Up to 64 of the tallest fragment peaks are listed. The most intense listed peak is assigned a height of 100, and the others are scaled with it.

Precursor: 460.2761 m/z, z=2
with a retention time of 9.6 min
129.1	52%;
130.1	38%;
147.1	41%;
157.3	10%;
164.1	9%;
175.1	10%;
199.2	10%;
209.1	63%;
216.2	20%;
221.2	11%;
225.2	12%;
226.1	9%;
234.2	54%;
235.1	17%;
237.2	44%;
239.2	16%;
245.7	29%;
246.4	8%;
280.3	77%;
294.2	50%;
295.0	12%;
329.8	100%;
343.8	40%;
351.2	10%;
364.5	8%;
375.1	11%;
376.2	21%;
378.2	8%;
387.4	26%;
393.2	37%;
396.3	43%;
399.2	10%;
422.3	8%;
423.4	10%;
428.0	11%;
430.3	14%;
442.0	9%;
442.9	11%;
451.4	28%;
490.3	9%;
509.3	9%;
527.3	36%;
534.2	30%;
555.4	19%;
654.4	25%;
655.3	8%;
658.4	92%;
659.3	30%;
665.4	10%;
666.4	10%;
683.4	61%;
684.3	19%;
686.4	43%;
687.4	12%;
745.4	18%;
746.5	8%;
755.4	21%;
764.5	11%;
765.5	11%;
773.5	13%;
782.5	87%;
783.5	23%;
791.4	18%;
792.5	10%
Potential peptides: {"HVRPPVSK": "99%"}
Formula: C41H70N14O10; Theoretical neutral mass: 918.5399 Da; Intensity explained: 52%; Bond coverage: 7 of 7; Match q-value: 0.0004; Precursor neutral mass: 918.538 Da; Specificity: one end was not made by the enzyme
Fragment assignments: 129.1 is y1-H2O | 147.1 is y1 | 209.1 is a2 | 234.2 is y2 | 237.2 is b2 | 294.2 is b5 2+ | 343.8 is b6 2+ | 376.2 is b3-NH3 | 378.2 is b7-H2O 2+ | 393.2 is b3 | 430.3 is y4 | 451.4 is precursor-H2O 2+ | 490.3 is b4 | 509.3 is y5-H2O | 527.3 is y5 | 665.4 is y6-H2O | 666.4 is y6-NH3 | 683.4 is y6 | 684.3 is y6 M+1 | 686.4 is b6 | 687.4 is b6 M+1 | 745.4 is a7 | 755.4 is b7-H2O | 764.5 is y7-H2O | 765.5 is y7-NH3 | 773.5 is b7 | 782.5 is y7 | 783.5 is y7 M+1

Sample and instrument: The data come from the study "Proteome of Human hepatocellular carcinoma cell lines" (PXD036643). The sample derives from Homo sapiens. Experimental condition: run type: fraction series; strain: HCCLM3; material: cultured cells; health: hepatocellular carcinoma; medium: DMEM with 10% fetal bovine serum; extract: whole-cell lysate tryptic peptides, high-pH reversed-phase fractionated; fraction: 4. Protease: trypsin. Note that the data were acquired on Q Exactive HF with HCD fragmentation. Fragment tolerance: 0.5 m/z.